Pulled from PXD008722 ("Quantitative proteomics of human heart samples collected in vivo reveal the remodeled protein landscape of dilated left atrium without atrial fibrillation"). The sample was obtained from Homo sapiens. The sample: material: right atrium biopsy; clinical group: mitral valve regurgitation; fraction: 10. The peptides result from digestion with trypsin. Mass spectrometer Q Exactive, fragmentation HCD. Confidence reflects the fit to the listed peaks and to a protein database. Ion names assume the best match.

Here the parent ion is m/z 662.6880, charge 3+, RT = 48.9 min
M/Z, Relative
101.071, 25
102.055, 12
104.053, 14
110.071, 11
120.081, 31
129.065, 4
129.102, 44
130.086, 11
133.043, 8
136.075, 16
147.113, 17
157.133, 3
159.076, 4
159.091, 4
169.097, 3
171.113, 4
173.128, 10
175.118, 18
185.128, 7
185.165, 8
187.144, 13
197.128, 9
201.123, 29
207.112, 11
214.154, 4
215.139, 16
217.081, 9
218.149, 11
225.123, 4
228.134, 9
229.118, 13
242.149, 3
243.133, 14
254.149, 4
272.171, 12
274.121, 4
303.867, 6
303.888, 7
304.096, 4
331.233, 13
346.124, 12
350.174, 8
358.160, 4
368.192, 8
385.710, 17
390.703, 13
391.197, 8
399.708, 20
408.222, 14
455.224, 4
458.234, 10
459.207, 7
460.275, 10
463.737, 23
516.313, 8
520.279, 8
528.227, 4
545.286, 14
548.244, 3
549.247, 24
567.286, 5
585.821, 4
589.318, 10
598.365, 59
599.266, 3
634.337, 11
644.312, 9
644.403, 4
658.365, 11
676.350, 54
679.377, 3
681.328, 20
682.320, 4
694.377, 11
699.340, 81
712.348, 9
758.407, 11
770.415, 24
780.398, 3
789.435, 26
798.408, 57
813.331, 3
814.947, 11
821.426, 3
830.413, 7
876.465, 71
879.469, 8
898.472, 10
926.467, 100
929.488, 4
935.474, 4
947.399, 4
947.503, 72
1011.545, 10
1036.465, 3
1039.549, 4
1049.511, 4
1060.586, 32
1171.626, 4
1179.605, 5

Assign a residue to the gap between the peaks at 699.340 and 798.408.
A residue mass of 99.068, that of valine (V), matches the observed gap of 99.068.

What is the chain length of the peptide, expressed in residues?
18 amino acid residues.

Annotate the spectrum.
101.071 = imm Q, 102.055 = a1, 129.102 = y1-H2O, 130.086 = y1-NH3, 147.113 = y1, 157.133 = int IA-CO, 159.076 = int AS, 185.128 = int IA, 201.123 = y2-NH3, 214.154 = int QI-CO, 215.139 = a2, 217.081 = int SE, 218.149 = y2, 225.123 = b2-H2O, 228.134 = int VQ, 242.149 = int QI, 243.133 = b2, 331.233 = y3, 346.124 = int SEE, 350.174 = b6++, 390.703 = b7-H2O++, 391.197 = b7-NH3++, 399.708 = b7++, 455.224 = b8-NH3++, 459.207 = int ISEE, 460.275 = y4, 463.737 = b8++, 520.279 = b9++, 567.286 = b5-H2O, 585.821 = y11-H2O++, 589.318 = y5, 676.350 = y6, 681.328 = b6-H2O, 682.320 = b6-NH3, 699.340 = b6, 770.415 = a7, 780.398 = b7-H2O, 789.435 = y7, 798.408 = b7, 876.465 = y8, 898.472 = a8, 926.467 = b8, 929.488 = y9-H2O, 947.503 = y9, 1039.549 = b9, 1060.586 = y10, 1171.626 = y11-NH3, 1179.605 = b11-H2O

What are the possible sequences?
  ELRDANVQIASISEELAK (0.98)
Likely interfering peptide: GDMMC[Carbamidomethyl]VNQNGGYLC[Carbamidomethyl]IPR [z=3] - 175.118 = y1, 272.171 = y2, 304.096 = b3, 545.286 = y4, 658.365 = y5, 821.426 = y6, 935.474 = y8, 1049.511 = y9